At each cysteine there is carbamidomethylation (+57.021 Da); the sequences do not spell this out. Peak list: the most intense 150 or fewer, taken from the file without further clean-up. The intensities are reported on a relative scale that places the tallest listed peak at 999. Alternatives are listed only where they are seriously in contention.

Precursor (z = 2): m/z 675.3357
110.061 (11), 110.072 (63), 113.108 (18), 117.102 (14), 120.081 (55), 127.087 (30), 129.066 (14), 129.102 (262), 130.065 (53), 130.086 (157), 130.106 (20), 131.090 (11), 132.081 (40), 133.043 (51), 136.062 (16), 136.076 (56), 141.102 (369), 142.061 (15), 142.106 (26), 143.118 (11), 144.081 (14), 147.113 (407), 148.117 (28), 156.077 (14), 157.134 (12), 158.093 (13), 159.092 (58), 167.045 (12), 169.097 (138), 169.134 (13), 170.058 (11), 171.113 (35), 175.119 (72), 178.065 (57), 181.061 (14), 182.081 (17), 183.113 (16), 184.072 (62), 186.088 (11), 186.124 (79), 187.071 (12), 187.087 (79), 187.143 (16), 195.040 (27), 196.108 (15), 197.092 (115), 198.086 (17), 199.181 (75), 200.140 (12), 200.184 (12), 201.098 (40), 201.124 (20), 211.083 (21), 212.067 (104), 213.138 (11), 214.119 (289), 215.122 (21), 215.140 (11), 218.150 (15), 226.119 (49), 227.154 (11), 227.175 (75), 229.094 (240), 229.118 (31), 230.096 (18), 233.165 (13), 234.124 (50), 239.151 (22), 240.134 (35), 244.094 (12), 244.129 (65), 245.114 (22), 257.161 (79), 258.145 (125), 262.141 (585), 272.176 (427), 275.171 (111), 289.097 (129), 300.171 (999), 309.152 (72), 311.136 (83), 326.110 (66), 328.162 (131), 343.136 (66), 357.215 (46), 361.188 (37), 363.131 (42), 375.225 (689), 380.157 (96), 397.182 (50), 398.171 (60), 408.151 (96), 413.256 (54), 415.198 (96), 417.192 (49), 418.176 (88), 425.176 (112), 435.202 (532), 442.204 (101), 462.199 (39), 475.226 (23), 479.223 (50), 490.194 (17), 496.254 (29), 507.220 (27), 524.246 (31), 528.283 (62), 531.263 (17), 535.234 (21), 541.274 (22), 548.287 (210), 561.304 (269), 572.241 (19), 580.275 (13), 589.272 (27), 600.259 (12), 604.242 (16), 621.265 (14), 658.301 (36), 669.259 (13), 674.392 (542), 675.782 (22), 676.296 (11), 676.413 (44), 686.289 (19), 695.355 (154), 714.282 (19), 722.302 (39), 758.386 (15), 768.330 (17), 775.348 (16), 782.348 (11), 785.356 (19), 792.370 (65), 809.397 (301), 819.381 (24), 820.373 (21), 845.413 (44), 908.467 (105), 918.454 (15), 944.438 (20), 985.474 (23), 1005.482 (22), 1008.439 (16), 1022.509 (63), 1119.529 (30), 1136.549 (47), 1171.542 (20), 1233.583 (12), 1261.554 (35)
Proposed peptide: VNNNVNFICQK 99%
Molecular formula: C57H92N18O18S | Calculated monoisotopic mass: 1348.6558 Da | Error: +0.8 ppm | Matched intensity: 39% | Bonds covered: 9 of 10 | Residues the ladder does not order: V1-N2
Ion assignments: y1 (147.113) | y2 (275.171) | y3 (435.202) | y4 (548.287) | y5 (695.355) | y6 (809.397) | y7 (908.467) | y8 (1022.509) | y9 (1136.549) | b2 (214.119) | b3 (328.162) | b4 (442.204) | b5 (541.274) | y1-18 (129.102) | y1-17 (130.086) | y2-18 (257.161) | y2-17 (258.145) | y3-18 (417.192) | y3-17 (418.176) | y4-17 (531.263) | y6-17 (792.370) | y8-17 (1005.482) | y9-17 (1119.529) | b2-18 (196.108) | b2-17 (197.092) | b3-17 (311.136) | b4-17 (425.176) | b5-17 (524.246) | b7-17 (785.356) | a2 (186.124) | int NN-28 (201.098) | int NN (229.094) | int CQ (289.097) | int NNN (343.136) | int VNF (361.188) | int NFIC (535.234) | immonium F (120.081) | immonium C(cam) (133.043) | y1-18 isotope (130.106) | y1-17 isotope (131.090) | y1 isotope (148.117) | b2 isotope (215.122) | int NN isotope (230.096)

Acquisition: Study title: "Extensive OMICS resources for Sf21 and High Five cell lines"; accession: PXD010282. Species listed for the study: Spodoptera frugiperda and Trichoplusia ni. Sample conditions: strain: Sf21; material: cells; extract: tryptic peptides, high pH reversed-phase prefractionated; method: MaxQuant Andromeda peak list, HCD FTMS. Cleavage enzyme: trypsin. Fragment m/z values are singly charged equivalents where a charge could be assigned, and as recorded otherwise.